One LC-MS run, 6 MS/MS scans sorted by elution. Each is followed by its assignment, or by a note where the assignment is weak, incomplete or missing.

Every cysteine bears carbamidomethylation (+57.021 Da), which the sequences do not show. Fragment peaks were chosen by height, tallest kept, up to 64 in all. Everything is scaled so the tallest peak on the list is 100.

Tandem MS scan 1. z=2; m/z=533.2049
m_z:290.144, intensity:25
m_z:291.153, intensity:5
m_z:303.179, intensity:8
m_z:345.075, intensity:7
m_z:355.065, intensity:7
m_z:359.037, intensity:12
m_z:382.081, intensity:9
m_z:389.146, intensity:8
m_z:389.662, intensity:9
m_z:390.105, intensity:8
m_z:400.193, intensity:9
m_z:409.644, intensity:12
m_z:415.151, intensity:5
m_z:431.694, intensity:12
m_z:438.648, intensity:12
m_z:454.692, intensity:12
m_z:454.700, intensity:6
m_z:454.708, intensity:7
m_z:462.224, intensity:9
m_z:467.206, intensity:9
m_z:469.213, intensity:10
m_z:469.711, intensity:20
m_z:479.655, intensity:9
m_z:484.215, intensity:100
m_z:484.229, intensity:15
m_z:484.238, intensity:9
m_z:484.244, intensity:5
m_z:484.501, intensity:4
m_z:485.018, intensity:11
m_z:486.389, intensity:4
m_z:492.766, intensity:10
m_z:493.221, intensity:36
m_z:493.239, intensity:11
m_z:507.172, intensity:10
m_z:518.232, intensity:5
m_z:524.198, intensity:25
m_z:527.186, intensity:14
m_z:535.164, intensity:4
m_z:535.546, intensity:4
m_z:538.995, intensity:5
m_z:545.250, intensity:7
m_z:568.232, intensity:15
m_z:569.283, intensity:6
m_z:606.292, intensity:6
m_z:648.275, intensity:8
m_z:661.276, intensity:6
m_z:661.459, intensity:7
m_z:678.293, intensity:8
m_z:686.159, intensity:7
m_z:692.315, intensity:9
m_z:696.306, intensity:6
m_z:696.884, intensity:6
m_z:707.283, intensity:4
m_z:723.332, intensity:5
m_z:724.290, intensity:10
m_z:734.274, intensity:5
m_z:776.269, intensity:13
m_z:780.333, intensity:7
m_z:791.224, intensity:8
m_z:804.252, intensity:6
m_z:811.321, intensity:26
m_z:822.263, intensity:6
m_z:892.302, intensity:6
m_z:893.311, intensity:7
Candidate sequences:
#1 SRSS[Phospho]YDDR, 75%
#2 SRS[Phospho]SYDDR, 10%
From protein: Dual specificity protein kinase CLK2 (CLK2, P49760)
Peak assignments for the leading candidate:
484.215,prec-H3PO4++
524.198,prec-H2O++
290.144,y2
568.232,y4
776.269,b6
724.290,y6-H3PO4
400.193,b4-H3PO4
678.293,b6-H3PO4
303.179,a3
822.263,y6
804.252,y6-H2O

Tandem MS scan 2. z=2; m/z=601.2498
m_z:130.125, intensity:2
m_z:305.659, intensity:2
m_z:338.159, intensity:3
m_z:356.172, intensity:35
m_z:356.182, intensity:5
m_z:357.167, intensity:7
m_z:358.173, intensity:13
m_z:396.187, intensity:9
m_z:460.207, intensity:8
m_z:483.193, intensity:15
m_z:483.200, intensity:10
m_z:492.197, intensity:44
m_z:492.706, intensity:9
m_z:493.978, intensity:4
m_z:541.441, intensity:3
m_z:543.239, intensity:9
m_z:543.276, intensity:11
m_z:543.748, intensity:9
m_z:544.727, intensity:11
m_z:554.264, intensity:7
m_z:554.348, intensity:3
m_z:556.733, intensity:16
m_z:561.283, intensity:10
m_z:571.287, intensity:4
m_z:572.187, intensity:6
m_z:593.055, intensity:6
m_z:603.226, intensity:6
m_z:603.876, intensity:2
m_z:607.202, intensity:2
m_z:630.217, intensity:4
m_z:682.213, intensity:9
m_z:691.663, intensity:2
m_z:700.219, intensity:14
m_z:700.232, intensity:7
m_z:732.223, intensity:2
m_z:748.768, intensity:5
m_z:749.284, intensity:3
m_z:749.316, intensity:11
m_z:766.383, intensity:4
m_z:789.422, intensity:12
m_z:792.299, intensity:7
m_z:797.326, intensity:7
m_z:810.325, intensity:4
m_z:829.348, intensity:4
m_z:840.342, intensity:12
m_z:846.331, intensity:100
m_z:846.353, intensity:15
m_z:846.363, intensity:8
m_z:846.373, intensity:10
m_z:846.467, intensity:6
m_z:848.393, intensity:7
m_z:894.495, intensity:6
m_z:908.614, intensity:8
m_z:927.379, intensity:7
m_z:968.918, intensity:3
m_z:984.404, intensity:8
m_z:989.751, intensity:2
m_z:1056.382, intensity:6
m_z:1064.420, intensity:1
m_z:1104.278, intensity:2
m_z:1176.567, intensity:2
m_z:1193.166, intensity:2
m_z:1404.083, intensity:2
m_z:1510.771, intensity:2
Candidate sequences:
#1 AFHPTY[Phospho]EEK, 95%
Mods: phosphorylation on Y6
Theoretical neutral mass: 1200.4853 Da
From protein: Golgi resident protein GCP60 (ACBD3, Q9H3P7)
Order not fixed by the main ion series: A1-F2, Y6-K9
Peak assignments:
846.331,y6
492.197,y7++
356.172,b3
556.733,y8-H2O++
483.193,y7-H2O++
700.219,int. PTY[Phospho]EE
554.264,b5
630.217,y4-H2O
338.159,b3-H2O
749.284,y5

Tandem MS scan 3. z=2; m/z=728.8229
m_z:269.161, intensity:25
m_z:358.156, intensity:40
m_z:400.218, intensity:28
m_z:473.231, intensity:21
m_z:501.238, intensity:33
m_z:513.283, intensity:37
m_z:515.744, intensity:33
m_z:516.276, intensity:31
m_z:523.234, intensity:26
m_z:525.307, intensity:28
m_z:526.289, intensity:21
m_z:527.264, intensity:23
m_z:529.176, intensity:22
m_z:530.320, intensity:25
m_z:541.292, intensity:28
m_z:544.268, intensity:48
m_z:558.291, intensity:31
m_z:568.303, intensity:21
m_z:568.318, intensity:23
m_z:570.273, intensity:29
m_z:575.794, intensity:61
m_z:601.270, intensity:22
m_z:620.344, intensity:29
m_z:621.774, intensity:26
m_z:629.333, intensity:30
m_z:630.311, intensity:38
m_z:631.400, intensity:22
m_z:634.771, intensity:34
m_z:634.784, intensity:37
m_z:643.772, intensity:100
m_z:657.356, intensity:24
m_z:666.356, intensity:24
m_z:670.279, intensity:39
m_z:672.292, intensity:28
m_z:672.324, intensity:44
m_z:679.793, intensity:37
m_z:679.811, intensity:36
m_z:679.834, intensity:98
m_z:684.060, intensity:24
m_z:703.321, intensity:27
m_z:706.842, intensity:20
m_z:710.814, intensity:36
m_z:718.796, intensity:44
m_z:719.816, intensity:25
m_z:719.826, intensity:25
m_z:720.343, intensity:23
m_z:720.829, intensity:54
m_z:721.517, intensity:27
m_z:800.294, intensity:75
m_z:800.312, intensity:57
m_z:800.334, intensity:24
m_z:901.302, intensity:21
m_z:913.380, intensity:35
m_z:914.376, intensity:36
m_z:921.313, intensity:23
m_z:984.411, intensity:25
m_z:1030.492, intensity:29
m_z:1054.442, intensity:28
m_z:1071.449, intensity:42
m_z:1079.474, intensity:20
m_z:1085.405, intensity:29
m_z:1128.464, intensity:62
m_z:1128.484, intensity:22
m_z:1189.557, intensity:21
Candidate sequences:
#1 VASAGSAISNAS[Phospho]GER, 80%
#2 VASAGSAIS[Phospho]NASGER, 15%
From protein: E3 ubiquitin-protein ligase MIB1 (MIB1, Q86YT6)
Peak assignments for the leading candidate:
643.772,y13++
679.834,prec-H3PO4++
800.294,y7
1128.464,y11
544.268,b7
1071.449,y10
670.279,y14-H2O++
630.311,y14-H3PO4++
914.376,y8 13C
913.380,y8
634.771,y13-H2O++
515.744,y11-H3PO4++
501.238,y5-H3PO4
516.276,a7
1030.492,y11-H3PO4
719.816,prec-H2O++
984.411,y9
657.356,b8
473.231,b6

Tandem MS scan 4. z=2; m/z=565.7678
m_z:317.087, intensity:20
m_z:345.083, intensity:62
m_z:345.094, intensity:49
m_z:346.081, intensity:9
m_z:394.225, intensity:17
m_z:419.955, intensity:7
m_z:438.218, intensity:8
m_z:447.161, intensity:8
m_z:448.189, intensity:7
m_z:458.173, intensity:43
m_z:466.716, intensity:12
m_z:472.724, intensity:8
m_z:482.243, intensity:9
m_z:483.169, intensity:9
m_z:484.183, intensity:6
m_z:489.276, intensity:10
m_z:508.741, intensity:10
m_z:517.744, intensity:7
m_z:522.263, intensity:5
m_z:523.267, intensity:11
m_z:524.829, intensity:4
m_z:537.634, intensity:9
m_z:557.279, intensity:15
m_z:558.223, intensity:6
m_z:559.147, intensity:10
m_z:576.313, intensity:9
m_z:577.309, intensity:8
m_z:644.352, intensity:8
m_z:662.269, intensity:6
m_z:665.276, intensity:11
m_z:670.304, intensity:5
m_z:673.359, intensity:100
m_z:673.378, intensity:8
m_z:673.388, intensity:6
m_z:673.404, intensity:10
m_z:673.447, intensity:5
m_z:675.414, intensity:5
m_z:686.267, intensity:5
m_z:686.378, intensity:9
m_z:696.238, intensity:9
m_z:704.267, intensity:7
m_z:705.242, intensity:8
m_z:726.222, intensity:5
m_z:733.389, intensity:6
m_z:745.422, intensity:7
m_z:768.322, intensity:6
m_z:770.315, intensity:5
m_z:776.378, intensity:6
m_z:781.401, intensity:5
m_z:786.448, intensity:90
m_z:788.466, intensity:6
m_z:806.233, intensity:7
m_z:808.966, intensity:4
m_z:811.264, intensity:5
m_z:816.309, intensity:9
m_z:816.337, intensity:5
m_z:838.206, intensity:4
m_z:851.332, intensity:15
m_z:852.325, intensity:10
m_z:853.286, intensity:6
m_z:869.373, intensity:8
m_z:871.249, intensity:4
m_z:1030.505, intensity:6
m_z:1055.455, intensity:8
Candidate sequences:
#1 TY[Phospho]LPSQVSR, 99%
Mods: phosphorylation on Y2
Theoretical neutral mass: 1129.5169 Da
From protein: Coatomer subunit beta' (COPB2, P35606)
Order not fixed by the main ion series: T1-Y2, S8-R9
Peak assignments:
673.359,y6
786.448,y7
345.083,b2
458.173,b3
317.087,a2
489.276,y4
576.313,y5
869.373,b7
770.315,b6

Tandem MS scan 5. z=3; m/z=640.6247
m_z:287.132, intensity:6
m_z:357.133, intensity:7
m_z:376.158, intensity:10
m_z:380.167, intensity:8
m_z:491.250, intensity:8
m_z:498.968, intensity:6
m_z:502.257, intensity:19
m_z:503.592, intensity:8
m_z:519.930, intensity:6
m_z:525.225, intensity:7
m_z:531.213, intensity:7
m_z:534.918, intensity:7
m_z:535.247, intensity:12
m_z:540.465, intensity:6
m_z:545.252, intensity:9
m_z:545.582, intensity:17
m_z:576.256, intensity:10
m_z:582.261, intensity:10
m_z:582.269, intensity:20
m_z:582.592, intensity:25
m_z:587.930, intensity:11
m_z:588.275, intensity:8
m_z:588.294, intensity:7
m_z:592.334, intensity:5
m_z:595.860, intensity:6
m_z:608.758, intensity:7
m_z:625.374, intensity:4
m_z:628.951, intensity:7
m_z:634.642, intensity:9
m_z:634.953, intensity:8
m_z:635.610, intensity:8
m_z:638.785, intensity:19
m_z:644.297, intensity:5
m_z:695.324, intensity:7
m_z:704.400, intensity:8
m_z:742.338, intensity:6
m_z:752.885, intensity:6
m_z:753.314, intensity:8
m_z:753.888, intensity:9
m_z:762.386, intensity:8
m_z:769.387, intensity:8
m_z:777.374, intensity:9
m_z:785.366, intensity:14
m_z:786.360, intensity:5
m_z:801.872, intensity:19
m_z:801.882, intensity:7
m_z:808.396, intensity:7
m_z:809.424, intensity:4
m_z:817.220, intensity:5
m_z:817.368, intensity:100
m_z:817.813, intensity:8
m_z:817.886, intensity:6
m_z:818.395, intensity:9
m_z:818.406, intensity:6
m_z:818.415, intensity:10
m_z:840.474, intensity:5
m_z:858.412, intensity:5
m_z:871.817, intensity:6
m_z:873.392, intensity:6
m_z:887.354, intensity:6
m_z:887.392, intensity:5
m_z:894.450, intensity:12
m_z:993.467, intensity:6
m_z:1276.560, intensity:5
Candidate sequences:
#1 TGQPM[Oxidation]INLY[Phospho]TDRETGK, 90%
Mods: oxidation on M5 and phosphorylation on Y9
Theoretical neutral mass: 1918.8496 Da
From protein: RNA-binding protein FUS (FUS, P35637)
Order not fixed by the main ion series: T1-G2, P4-M5, N7-L8, Y9-G15
Peak assignments:
817.368,y13++
638.785,y10++
545.582,y13+++ 13C
785.366,y13-CH4SO++
587.930,y14+++
545.252,y13+++
634.953,prec-NH3+++
695.324,y11++
525.225,y8++
531.213,b5
287.132,b3
1276.560,y10
644.297,b6
887.392,b15++

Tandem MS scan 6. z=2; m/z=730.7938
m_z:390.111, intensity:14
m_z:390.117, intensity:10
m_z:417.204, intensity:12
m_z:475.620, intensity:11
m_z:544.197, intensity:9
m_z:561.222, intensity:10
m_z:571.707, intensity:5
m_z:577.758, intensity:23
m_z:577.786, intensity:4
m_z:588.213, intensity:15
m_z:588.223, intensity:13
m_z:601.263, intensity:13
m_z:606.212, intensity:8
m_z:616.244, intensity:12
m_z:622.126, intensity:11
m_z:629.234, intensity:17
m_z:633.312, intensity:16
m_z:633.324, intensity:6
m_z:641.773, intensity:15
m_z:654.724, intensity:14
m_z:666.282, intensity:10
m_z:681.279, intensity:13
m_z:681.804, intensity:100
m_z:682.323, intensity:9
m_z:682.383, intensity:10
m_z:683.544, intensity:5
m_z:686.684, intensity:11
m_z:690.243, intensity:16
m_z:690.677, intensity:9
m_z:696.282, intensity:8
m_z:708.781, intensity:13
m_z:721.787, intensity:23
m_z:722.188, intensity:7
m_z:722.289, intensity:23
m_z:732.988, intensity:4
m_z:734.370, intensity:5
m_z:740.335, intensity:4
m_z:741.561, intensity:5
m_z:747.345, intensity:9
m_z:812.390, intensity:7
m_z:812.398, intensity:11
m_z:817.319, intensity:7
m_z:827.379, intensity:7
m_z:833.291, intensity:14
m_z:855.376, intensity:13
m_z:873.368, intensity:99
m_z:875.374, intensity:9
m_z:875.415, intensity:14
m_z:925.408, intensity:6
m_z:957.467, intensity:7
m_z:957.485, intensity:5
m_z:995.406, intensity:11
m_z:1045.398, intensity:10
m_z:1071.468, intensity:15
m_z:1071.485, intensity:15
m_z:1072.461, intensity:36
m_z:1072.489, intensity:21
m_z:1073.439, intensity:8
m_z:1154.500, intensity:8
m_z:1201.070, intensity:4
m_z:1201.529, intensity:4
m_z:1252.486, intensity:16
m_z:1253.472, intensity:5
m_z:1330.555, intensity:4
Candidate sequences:
#1 ENCSPKEEPY[Phospho]K, 60%
#2 ENCS[Phospho]PKEEPYK, 10%
Peak assignments for the leading candidate:
681.804,prec-H3PO4++
873.368,y6
722.289,prec-NH3++
721.787,prec-H2O++
588.213,b5
855.376,y6-H2O
616.244,y4
666.282,y10++

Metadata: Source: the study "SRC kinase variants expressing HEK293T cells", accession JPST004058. The sample comes from Homo sapiens. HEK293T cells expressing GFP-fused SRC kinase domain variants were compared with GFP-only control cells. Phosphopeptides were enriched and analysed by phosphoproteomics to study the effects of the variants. Recorded for this sample: strain: HEK293T; material: cell lysate; extract: TiO2 phosphopeptide enrichment. The proteins were cleaved with trypsin.